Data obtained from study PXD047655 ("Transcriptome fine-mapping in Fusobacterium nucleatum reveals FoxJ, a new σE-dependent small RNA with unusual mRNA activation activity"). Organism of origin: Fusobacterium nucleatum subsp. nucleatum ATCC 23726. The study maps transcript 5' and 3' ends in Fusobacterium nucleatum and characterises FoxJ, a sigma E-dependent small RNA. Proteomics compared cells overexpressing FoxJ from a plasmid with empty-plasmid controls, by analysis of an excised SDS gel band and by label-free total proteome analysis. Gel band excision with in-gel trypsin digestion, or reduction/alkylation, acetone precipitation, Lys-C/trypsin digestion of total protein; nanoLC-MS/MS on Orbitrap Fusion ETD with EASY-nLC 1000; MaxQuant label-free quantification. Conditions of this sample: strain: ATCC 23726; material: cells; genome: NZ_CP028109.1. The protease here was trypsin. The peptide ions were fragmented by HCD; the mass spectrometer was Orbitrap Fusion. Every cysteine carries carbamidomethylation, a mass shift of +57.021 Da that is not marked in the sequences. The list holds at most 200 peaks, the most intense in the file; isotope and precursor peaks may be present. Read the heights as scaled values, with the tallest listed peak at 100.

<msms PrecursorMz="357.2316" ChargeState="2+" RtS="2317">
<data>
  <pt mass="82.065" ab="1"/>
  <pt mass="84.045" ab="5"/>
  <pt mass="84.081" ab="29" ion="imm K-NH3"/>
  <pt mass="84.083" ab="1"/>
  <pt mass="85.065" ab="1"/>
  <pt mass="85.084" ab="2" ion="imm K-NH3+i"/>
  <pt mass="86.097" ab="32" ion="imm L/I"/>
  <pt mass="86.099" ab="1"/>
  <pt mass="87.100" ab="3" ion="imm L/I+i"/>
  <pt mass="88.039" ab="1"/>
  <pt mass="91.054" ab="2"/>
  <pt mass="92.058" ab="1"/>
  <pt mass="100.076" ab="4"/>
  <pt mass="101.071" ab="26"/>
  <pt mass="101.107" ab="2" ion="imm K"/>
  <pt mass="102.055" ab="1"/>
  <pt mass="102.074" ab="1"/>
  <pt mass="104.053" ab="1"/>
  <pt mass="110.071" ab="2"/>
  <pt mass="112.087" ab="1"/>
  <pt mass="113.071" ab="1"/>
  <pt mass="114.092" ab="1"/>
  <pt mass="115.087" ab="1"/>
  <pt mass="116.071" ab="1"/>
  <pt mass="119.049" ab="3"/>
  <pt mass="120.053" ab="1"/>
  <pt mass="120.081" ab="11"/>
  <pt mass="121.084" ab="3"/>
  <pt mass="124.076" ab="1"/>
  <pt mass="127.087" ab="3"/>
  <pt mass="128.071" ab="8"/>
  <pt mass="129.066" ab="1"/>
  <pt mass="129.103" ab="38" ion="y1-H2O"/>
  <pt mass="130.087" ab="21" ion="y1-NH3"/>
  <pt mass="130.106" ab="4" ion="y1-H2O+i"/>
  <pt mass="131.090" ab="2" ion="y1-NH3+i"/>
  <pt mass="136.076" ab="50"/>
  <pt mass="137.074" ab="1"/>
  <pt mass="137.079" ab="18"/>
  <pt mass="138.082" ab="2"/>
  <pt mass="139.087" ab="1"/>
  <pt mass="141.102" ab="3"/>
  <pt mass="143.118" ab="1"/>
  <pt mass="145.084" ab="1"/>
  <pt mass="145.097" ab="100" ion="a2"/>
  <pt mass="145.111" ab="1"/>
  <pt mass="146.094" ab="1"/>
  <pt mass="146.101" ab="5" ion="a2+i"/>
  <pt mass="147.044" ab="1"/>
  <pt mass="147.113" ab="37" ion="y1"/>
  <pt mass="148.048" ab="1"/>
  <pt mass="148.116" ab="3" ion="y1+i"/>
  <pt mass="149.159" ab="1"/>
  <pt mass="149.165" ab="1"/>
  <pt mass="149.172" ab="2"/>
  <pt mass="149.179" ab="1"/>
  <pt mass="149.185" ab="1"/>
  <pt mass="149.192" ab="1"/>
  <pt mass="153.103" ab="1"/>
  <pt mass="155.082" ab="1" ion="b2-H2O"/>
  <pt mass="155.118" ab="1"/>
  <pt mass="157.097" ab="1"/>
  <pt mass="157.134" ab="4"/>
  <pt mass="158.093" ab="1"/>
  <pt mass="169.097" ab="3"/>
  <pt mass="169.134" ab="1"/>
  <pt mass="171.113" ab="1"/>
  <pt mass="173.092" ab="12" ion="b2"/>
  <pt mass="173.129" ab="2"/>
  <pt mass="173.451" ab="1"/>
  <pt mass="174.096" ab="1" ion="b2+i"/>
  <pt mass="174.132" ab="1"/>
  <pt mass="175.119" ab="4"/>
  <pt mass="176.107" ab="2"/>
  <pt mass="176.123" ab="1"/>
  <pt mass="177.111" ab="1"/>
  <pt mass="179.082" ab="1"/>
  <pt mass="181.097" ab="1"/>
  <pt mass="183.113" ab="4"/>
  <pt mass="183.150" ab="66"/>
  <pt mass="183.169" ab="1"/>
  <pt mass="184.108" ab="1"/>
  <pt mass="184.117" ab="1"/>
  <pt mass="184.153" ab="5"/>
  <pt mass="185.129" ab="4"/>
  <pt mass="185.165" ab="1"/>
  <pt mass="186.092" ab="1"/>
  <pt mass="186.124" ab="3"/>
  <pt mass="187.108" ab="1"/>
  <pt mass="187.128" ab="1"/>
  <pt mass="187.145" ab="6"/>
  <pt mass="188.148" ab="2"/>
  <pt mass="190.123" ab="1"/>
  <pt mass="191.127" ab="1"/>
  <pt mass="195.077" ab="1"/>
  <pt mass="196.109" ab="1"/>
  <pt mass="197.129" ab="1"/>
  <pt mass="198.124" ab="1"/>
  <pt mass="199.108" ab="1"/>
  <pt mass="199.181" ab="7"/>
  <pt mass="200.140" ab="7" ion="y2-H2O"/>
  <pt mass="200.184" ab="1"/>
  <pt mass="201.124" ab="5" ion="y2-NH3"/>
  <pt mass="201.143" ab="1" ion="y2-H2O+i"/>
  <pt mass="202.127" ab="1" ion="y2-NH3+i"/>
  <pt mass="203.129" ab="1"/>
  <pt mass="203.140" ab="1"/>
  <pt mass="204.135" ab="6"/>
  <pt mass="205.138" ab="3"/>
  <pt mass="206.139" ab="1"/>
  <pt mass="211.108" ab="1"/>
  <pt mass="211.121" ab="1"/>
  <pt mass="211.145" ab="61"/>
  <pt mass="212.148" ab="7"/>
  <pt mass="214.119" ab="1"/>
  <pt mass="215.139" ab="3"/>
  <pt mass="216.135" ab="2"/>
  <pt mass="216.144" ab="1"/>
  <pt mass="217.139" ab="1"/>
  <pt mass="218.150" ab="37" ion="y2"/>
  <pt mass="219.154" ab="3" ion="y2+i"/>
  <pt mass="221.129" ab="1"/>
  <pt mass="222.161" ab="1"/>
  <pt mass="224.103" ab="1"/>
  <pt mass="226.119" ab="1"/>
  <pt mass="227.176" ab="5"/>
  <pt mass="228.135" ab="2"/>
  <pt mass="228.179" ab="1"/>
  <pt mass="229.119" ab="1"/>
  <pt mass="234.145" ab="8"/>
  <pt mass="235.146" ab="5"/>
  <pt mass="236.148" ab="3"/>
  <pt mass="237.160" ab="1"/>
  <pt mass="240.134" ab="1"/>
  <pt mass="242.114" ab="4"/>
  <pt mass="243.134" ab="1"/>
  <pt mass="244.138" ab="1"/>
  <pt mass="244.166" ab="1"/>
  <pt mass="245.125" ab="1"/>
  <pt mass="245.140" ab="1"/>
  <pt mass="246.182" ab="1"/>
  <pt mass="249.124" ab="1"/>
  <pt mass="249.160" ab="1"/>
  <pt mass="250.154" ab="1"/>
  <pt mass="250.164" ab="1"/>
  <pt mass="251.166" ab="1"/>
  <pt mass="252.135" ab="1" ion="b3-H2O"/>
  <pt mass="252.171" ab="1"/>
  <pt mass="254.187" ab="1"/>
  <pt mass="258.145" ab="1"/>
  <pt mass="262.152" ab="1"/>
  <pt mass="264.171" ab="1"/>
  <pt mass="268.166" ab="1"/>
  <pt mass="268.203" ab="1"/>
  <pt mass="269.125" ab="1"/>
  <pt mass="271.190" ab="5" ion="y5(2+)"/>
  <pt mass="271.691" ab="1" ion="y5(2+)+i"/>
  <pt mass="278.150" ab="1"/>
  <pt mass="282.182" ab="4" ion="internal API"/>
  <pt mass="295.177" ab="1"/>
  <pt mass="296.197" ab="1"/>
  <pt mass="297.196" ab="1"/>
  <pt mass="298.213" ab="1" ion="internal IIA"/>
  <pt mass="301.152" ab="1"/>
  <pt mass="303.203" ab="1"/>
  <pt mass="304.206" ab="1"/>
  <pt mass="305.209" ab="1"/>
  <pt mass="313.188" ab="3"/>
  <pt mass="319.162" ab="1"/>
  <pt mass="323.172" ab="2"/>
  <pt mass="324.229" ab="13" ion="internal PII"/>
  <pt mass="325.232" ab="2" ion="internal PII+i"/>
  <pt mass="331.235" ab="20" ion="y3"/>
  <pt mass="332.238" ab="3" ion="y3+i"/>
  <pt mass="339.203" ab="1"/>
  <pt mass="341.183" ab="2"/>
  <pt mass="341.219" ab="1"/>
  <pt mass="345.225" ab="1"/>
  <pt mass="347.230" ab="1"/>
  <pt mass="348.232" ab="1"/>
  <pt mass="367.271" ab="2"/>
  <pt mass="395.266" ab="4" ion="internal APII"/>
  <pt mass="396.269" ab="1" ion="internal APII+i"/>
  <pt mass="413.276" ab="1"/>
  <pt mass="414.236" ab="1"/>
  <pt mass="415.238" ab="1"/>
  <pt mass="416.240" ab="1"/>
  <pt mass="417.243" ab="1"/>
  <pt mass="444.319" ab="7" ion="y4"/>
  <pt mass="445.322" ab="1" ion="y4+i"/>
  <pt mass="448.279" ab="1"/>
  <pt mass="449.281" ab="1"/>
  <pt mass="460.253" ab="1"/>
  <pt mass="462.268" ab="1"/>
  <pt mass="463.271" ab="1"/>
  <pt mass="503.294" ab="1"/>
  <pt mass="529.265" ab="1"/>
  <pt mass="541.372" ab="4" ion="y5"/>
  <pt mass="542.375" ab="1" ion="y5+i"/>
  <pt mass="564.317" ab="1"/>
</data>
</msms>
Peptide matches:
1. TAPIIAK	very strong, 98%
Molecular formula: C33H60N8O9
Monoisotopic mass: 712.4483 Da
Precursor error: +0.5 ppm
Intensity explained: 48%
From protein: Phosphoribosyl transferase domain protein (HMPREF0397_0144, D5RAA9)
Species: Fusobacterium nucleatum
Measured neutral mass: 712.449 Da